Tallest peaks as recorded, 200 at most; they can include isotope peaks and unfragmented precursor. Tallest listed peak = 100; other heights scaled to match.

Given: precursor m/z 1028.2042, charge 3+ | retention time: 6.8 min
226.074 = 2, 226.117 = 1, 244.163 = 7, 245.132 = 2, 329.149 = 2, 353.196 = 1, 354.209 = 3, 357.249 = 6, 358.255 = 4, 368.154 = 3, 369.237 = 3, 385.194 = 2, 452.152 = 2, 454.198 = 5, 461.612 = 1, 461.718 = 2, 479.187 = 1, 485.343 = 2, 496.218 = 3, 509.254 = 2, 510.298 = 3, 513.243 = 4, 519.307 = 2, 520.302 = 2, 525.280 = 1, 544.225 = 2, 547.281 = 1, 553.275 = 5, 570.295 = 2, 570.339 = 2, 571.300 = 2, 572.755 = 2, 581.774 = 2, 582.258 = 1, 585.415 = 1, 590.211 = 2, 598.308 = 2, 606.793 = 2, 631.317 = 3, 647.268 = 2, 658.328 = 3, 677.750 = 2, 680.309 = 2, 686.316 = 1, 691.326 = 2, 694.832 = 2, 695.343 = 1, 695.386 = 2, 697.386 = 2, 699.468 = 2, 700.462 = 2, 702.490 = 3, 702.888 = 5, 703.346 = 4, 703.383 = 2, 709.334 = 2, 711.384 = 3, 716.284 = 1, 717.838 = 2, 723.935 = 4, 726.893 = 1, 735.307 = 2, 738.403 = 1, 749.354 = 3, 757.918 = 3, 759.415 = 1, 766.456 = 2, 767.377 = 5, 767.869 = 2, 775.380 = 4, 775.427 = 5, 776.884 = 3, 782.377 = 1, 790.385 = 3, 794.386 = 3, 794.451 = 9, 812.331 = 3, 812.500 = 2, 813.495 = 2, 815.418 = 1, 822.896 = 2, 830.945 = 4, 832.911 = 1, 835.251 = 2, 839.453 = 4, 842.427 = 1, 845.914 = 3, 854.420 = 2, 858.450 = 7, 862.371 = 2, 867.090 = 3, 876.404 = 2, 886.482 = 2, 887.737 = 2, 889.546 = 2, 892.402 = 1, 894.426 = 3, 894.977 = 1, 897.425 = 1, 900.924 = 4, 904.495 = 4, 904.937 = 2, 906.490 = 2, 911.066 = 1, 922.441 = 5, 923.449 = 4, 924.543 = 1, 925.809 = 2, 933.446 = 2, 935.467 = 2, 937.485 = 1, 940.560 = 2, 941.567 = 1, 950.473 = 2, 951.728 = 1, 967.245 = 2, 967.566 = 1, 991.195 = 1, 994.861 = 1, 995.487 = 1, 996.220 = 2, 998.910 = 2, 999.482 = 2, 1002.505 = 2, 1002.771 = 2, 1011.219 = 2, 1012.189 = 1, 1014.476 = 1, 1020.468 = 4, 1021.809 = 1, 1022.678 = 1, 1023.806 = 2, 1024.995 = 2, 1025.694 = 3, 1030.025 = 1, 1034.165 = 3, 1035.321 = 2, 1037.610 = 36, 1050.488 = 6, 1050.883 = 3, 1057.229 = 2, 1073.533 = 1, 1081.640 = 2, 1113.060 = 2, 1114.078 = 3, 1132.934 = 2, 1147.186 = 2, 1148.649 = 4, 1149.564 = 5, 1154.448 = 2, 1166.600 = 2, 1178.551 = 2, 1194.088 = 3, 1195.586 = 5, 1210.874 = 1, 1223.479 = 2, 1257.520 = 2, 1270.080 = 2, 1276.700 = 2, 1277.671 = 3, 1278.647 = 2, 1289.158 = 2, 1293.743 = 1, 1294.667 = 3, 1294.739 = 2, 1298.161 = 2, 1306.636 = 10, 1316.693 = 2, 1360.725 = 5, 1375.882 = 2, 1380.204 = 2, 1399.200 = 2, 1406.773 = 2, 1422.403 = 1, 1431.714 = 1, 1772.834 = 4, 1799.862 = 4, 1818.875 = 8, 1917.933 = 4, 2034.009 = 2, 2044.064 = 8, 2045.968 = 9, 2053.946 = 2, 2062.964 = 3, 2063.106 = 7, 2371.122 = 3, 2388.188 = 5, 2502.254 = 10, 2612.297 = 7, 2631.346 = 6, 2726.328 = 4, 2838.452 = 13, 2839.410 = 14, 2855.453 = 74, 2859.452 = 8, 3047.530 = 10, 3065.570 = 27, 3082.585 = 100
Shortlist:
- NLPQKNYYQQQQQQQQPQNNVKIPK (0.99)
Mods: none
Formula: C134H212N42O42
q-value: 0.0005
Taxon: Saccharomyces cerevisiae
Observed mass: 3081.591 Da
Order taken from the database: N1-L2, P3-K5, Y8-Q9, N19-V21, P24-K25
Fragment annotation:
244.16,y2
357.25,y3
485.34,y4
513.24,internal QQQQ
519.31,y9++
553.28,internal PQNNV
631.32,internal PQKNY
694.83,b11-NH3++
695.39,b6
702.89,y12-NH3++
703.35,b11++
703.38,y12-NH3++ isotope
711.38,y12++
767.38,b12++
775.43,y13++
794.39,internal PQKNYY
812.50,y7
822.90,b13-NH3++
830.95,y14-NH3++
839.45,y14++
858.45,b7
894.98,y15-NH3++
940.56,y8
941.57,y8 isotope
950.47,b15-H2O++
1014.48,b16-H2O++
1037.61,y9
1113.06,y18++
1148.65,y10-NH3
1149.56,b9
1276.70,y11-NH3
1293.74,y11
1294.74,y11 isotope
1772.83,b14-NH3
1917.93,b15
2045.97,b16
2388.19,y19
2502.25,y20
2726.33,b22
2838.45,y23-NH3
2839.41,b23
2855.45,y23
3082.59,prec

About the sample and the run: The sample was sourced from Saccharomyces cerevisiae. Recorded for this sample: genotype: wild type; method: TiO2 phospho enrichment, timsTOF Flex ddaPASEF. Digestion was done with trypsin.